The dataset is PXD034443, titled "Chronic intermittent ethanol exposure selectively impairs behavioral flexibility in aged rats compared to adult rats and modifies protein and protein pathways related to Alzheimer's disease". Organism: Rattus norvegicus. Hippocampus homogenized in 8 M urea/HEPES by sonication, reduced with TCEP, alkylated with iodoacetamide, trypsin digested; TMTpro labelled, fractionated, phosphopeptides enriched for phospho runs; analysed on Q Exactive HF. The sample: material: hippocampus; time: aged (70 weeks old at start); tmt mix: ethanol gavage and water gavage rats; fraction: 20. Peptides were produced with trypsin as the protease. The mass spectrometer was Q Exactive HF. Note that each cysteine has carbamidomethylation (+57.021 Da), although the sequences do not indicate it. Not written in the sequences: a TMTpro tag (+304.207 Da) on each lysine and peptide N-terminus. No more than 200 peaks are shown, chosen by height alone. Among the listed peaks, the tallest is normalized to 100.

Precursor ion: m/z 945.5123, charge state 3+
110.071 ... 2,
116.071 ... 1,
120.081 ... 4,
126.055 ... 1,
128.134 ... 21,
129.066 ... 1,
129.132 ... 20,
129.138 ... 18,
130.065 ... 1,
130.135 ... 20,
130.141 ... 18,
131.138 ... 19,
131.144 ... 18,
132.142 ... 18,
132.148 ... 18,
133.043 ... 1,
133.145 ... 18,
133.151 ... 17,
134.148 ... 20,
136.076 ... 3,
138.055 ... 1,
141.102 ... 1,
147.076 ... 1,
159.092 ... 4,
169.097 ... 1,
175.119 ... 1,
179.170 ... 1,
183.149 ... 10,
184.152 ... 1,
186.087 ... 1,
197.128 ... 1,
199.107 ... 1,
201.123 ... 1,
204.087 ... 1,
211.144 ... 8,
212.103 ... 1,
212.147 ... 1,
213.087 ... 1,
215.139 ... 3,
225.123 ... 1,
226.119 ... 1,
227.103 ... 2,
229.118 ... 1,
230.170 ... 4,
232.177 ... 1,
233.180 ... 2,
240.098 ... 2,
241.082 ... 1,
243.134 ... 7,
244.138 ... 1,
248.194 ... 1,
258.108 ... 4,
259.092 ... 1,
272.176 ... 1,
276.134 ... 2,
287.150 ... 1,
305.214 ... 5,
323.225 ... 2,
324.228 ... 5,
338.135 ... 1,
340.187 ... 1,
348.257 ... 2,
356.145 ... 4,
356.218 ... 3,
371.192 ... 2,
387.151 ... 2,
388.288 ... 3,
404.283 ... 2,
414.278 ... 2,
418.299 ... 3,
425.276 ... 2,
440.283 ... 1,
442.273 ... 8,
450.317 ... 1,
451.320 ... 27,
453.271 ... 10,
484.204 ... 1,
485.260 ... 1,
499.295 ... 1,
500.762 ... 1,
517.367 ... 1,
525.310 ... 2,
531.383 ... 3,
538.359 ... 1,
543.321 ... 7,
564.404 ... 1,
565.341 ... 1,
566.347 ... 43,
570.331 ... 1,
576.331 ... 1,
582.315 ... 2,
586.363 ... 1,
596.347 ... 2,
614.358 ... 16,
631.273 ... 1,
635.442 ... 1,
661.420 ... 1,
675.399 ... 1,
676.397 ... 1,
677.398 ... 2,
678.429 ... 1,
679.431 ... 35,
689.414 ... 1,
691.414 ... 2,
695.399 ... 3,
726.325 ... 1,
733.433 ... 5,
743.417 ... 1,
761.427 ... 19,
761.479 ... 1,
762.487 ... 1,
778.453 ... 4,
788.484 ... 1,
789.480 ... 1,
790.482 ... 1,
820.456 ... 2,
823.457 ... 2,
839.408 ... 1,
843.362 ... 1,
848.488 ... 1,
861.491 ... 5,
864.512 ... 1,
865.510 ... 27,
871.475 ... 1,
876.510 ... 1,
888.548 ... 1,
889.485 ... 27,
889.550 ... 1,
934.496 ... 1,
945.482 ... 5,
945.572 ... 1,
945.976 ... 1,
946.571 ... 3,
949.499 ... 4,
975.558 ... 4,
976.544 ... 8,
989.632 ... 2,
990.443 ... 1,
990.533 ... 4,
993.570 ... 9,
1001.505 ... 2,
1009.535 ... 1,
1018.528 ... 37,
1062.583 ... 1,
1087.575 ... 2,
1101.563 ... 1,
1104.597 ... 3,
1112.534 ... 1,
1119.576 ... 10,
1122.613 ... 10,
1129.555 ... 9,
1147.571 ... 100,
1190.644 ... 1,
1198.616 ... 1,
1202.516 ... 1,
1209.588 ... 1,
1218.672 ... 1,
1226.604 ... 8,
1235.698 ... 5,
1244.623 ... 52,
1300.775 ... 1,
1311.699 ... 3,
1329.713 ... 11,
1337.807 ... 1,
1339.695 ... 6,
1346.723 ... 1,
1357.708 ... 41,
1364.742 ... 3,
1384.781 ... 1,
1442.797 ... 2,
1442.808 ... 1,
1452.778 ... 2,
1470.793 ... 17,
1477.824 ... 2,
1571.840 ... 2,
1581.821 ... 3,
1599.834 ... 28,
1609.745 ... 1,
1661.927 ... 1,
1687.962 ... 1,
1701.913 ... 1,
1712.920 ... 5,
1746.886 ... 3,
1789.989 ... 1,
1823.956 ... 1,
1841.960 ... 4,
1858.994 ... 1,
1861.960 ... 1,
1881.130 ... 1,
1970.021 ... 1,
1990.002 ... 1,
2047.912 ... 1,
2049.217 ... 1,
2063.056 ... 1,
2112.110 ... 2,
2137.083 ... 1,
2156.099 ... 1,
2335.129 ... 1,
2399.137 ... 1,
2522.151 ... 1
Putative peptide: HTAFQEEPILELEQWIDK
Estimated probability: 0.99
Modifications: only the fixed ones
Calculated monoisotopic mass: 2833.5147 Da
Precursor mass error: +0.1 ppm
Share of listed intensity explained: 88%
Cleavages seen: 17 of 17
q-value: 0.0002
Protein match: Metabolism of cobalamin associated B (Mmab, A0ABK0L5G5)
Taxon: Rattus norvegicus
Measured neutral mass: 2833.515 Da
Order taken from the database: none
What each peak is: 110.071 (imm. H), 120.081 (imm. F), 128.134 (reporter ion), 129.132 (reporter ion), 129.138 (reporter ion), 130.135 (reporter ion), 130.141 (reporter ion), 131.138 (reporter ion), 131.144 (reporter ion), 132.142 (reporter ion), 132.148 (reporter ion), 133.145 (reporter ion), 133.151 (reporter ion), 134.148 (reporter ion), 159.092 (imm. W), 183.149 (internal PI-CO), 184.152 (internal PI-CO 13C), 199.107 (internal EP-CO), 201.123 (internal ID-CO), 211.144 (internal PI), 212.147 (internal PI 13C), 215.139 (internal LE-CO), 225.123 (internal LE-H2O), 227.103 (internal EP), 229.118 (internal ID), 240.098 (internal QE-H2O), 241.082 (internal EE-H2O), 243.134 (internal LE), 244.138 (internal LE 13C), 258.108 (internal QE), 259.092 (internal EE), 276.134 (internal FQ), 305.214 (cleaved tag), 324.228 (internal PIL), 338.135 (internal EEP-H2O), 340.187 (internal EPI), 356.145 (internal EEP), 356.218 (internal ILE), 371.192 (internal LEQ), 387.151 (internal QEE), 414.278 (a1), 442.273 (b1), 451.320 (y1), 453.271 (internal EPIL), 484.204 (internal QEEP), 485.260 (internal LELE), 500.762 (b6-H2O 2+), 525.310 (b2-H2O), 543.321 (b2), 566.347 (y2), 586.363 (a3), 596.347 (b3-H2O), 614.358 (b3), 661.420 (y3-H2O), 679.431 (y3), 695.399 (internal PILELE), 733.433 (a4), 743.417 (b4-H2O), 761.427 (b4), 848.488 (y4-NH3), 861.491 (a5), 865.510 (y4), 871.475 (b5-H2O), 889.485 (b5), 975.558 (y5-H2O), 976.544 (y5-NH3), 990.533 (a6), 993.570 (y5), 1001.505 (b6-NH3), 1018.528 (b6), 1104.597 (y6-H2O), 1119.576 (a7), 1122.613 (y6), 1129.555 (b7-H2O), 1147.571 (b7), 1218.672 (y7-NH3), 1226.604 (b8-H2O), 1235.698 (y7), 1244.623 (b8), 1329.713 (a9), 1339.695 (b9-H2O), 1346.723 (y8-H2O), 1357.708 (b9), 1364.742 (y8), 1442.797 (a10), 1452.778 (b10-H2O), 1470.793 (b10), 1477.824 (y9), 1571.840 (a11), 1581.821 (b11-H2O), 1599.834 (b11), 1687.962 (y11), 1712.920 (b12), 1823.956 (b13-H2O), 1841.960 (b13), 1970.021 (b14), 2156.099 (b15)